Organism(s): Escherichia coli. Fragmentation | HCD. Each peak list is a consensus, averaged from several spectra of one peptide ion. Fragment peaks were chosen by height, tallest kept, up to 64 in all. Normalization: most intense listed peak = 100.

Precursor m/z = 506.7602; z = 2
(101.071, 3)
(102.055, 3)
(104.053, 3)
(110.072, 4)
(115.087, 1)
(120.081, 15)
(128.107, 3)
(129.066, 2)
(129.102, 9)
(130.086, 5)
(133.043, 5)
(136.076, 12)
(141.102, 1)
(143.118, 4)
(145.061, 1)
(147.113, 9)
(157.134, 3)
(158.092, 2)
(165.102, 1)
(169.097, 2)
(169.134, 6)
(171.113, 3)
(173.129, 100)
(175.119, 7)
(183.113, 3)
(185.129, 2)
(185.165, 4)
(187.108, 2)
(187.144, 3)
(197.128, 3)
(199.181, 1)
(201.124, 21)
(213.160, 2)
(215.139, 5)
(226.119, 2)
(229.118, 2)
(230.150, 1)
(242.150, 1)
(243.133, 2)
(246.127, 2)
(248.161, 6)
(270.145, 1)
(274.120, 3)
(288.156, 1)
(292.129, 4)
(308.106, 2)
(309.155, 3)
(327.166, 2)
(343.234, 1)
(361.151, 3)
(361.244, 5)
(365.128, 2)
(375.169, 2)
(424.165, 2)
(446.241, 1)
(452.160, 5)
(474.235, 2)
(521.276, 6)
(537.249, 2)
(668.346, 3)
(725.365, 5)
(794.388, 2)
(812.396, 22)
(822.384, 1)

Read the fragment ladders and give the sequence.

The neutral mass calculated from the precursor m/z 506.7602 and charge 2+ is 1011.506 Da.

y series, C-terminal end first, starting from the mass of water plus a proton (19.018):
y1 147.113: +128.095 = K
y2 248.161: +101.048 = T
y3 361.244: +113.083 = L/I
y(n) 521.276: +160.032 = maybe C + G; order not shown
y(n) 668.346: +147.070 = F
y(n) 725.365: +57.019 = G
y(n) 812.396: +87.031 = S
Going from the last y ion to the whole peptide (MH+): 200.12 = maybe L/I + S, or T + V; order not shown

Beginning at a proton (1.007), read the b ions from the N-terminus:
b2 201.124: +200.117 = maybe L/I + S, or T + V; order not shown
b3 288.156: +87.032 = S

Sequence with mass gaps: [gap 200.117]SGF[gap 160.032]LTK. Any L could be I.

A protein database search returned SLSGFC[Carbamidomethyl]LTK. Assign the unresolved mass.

200.117 Da is SL, whose residues add up to 200.116.
160.032 Da is C[Carbamidomethyl], whose residues add up to 160.031.
Calculated mass 1011.506 Da; observed 1011.506 Da.

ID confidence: 0.99
Peak assignments:
120.081	immonium F
129.102	y1-H2O
130.086	y1-NH3
133.043	immonium C(cam)
145.061	int(SG)
147.113	y1
173.129	a2
183.113	b2-H2O
187.144	int(LT-CO)
197.128	int(LT-H2O)
201.124	b2
215.139	int(LT)
230.150	y2-H2O
246.127	int(C[Carbamidomethyl]L-CO)
248.161	y2
270.145	b3-H2O
274.120	int(C[Carbamidomethyl]L)
288.156	b3
292.129	int(SGF)
308.106	int(FC[Carbamidomethyl])
327.166	b4-H2O
343.234	y3-H2O
361.244	y3
365.128	int(GFC[Carbamidomethyl])
375.169	int(C[Carbamidomethyl]LT)
452.160	int(SGFC[Carbamidomethyl])
474.235	b5-H2O
521.276	y4
668.346	y5
725.365	y6
794.388	y7-H2O
812.396	y7